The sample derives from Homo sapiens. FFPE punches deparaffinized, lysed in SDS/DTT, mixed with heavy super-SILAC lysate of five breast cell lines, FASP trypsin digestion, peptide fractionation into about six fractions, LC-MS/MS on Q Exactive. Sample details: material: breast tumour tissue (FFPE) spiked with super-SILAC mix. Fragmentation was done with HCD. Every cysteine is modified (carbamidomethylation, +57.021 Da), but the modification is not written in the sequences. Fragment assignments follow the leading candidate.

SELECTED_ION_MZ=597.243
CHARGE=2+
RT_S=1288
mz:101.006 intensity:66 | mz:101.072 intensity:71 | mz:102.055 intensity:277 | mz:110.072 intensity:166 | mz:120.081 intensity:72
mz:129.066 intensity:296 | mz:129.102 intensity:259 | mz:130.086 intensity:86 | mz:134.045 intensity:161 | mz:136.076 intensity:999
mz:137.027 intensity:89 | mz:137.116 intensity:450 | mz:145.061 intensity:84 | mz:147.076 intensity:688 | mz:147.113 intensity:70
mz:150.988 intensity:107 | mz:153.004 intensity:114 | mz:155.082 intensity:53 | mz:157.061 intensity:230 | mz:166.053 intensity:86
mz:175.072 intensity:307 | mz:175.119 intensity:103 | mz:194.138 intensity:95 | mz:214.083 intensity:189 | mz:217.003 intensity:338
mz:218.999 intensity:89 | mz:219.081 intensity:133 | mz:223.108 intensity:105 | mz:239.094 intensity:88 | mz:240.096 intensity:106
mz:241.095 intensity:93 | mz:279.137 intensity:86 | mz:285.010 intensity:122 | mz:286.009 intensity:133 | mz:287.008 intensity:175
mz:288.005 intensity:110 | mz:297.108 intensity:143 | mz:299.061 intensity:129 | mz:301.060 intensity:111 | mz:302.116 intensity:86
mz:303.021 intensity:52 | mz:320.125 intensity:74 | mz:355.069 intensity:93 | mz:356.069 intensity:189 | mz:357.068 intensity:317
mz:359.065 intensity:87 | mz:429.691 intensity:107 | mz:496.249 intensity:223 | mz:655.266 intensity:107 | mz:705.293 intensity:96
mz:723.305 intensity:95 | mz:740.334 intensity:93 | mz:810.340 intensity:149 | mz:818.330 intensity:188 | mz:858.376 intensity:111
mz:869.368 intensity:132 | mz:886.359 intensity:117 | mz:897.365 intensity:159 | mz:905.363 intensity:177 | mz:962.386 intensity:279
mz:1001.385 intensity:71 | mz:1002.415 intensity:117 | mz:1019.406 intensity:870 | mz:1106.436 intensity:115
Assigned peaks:
134.045: y1
297.108: y2
655.266: y5
818.330: y6
905.363: y7
962.386: y8
1019.406: y9
1106.436: y10
175.072: b2
810.340: b8
897.365: b9
1001.385: y9-H2O
157.061: b2-H2O
214.083: b3-H2O
147.076: a2
869.368: a9
145.061: SG internal
136.076: immonium Y
Candidates:
1. SSGGSYRDSYD (confidence 0.99)
PTMs: none
Chemical formula: C48H68N14O22
Theoretical neutral mass: 1192.4633 Da
Bond coverage: 9 of 10
Taxon: Homo sapiens
Measured neutral mass: 1192.471 Da